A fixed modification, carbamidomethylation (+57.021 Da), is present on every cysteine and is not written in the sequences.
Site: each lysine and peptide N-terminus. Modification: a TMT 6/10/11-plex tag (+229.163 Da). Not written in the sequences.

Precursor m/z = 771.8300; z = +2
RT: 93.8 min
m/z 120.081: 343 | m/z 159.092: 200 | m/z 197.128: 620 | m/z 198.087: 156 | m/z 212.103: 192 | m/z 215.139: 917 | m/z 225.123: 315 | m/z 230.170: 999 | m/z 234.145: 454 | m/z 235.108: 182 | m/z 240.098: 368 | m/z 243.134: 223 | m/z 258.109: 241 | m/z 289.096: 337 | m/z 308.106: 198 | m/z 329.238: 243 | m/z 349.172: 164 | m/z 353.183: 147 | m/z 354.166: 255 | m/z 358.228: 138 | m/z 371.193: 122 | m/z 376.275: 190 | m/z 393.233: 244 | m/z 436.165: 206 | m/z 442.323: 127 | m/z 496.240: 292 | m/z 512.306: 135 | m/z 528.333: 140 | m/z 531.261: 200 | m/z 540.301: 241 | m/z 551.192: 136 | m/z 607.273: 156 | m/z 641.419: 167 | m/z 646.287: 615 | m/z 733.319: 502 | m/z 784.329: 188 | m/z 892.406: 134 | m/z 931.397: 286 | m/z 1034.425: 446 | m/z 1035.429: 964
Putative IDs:
1. GEDDSWDFGTGAG (prob. 70%)
Precursor neutral mass: 1541.645 Da
Fragment assignments:
m/z 120.081: 343 imm(F) | m/z 159.092: 200 imm(W) | m/z 197.128: 620 ? | m/z 198.087: 156 ? | m/z 212.103: 192 ? | m/z 215.139: 917 ? | m/z 225.123: 315 ? | m/z 230.170: 999 whole tag | m/z 234.145: 454 ? | m/z 235.108: 182 ? | m/z 240.098: 368 ? | m/z 243.134: 223 ? | m/z 258.109: 241 ? | m/z 289.096: 337 ? | m/z 308.106: 198 ? | m/z 329.238: 243 ? | m/z 349.172: 164 ? | m/z 353.183: 147 ? | m/z 354.166: 255 ? | m/z 358.228: 138 ? | m/z 371.193: 122 ? | m/z 376.275: 190 ? | m/z 393.233: 244 ? | m/z 436.165: 206 ? | m/z 442.323: 127 ? | m/z 496.240: 292 ? | m/z 512.306: 135 ? | m/z 528.333: 140 ? | m/z 531.261: 200 b3 | m/z 540.301: 241 ? | m/z 551.192: 136 ? | m/z 607.273: 156 ? | m/z 641.419: 167 ? | m/z 646.287: 615 b4 | m/z 733.319: 502 b5 | m/z 784.329: 188 ? | m/z 892.406: 134 ? | m/z 931.397: 286 ? | m/z 1034.425: 446 b7 | m/z 1035.429: 964 ?

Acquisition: Species sampled: Mus musculus. Sample details: material: jejunal tissue. Protease for the digest: trypsin. Fragmentation by HCD; spectra measured on Orbitrap Fusion Lumos.